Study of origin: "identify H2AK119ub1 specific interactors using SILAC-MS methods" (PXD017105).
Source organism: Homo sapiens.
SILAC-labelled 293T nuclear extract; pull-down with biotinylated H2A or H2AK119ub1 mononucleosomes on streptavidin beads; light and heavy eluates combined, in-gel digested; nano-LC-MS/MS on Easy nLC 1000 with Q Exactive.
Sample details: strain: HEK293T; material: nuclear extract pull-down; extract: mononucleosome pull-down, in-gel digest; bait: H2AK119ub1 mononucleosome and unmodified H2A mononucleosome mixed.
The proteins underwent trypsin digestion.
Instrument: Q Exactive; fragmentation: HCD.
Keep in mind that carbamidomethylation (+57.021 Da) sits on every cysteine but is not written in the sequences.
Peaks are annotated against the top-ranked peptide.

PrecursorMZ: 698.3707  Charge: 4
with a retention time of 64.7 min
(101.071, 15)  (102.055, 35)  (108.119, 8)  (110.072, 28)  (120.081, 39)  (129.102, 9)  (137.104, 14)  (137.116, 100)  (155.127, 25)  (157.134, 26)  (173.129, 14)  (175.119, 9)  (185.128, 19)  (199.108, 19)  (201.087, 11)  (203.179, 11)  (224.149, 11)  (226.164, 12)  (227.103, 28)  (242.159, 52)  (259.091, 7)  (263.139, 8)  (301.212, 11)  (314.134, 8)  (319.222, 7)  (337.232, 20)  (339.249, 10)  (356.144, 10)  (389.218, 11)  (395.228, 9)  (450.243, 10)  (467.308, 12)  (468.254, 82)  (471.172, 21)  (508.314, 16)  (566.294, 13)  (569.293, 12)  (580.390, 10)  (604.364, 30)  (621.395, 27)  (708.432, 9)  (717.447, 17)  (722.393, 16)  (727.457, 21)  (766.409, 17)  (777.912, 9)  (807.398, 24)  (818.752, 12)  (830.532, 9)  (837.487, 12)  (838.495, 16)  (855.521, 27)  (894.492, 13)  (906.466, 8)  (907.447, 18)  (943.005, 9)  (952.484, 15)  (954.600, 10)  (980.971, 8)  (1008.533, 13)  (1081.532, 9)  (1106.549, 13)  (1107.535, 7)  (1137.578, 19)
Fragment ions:
- imm. Q, 101.071
- imm. E, 102.055
- imm. H, 110.072
- imm. F, 120.081
- y1-H2O, 137.116
- y1, 155.127
- b2, 224.149
- y2, 242.159
- internal-PES, 314.134
- b3-H2O, 319.222
- b3, 337.232
- internal-PEE, 356.144
- y4-H2O, 450.243
- y4, 468.254
- internal-PEED, 471.172
- y5, 604.364
- y6, 717.447
- y12^2, 722.393
- y13-NH3^2, 777.912
- b7, 807.398
- y21^3, 818.752
- y7, 830.532
- b8, 906.466
- b16^2, 907.447
- y16^2, 943.005
- b17^2, 980.971
- b10, 1106.549
First choice: K(+8.01)SLPEEDVAEIQHAEEFLIK(+8.01)PESK(+8.01) [99%]
PTMs: a heavy SILAC label on K1, a heavy SILAC label on K20 and a heavy SILAC label on K24
Elemental formula: C105[13C]18H196N24[15N]6O42
Mass error: -0.4 ppm
Explained intensity: 55%
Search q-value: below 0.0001
Stretches of unproven order: K1-S2, P4-D7, A9-E10, I11-Q12, H13-E16, P21-E22